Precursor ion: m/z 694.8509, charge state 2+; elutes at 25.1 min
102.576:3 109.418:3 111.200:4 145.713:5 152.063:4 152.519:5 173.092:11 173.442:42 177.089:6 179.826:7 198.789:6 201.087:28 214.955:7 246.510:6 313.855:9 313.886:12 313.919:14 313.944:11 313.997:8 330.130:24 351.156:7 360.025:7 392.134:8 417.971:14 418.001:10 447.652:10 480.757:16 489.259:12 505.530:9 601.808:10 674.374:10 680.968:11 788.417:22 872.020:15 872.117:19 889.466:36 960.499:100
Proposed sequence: AEEVATNGKQRW
P(correct): 0.99
Chemical formula: C59H93N19O20
Precursor mass error: +2.0 ppm
Share of listed intensity explained: 49%
Bonds covered: 7 of 11
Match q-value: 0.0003
From protein: Protein-arginine deiminase type-2 (PADI2, Q9Y2J8)
Residues whose order the peaks leave open: A1-E2, G8-K9, Q10-W12
Assignments:
173.092	a2
201.087	b2
330.130	b3
480.757	y8++
489.259	y3
674.374	y5
788.417	y6
889.466	y7
960.499	y8

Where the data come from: The biological material was derived from Homo sapiens. No protease digestion was performed before the peptides were measured. MS/MS acquired on Orbitrap Fusion.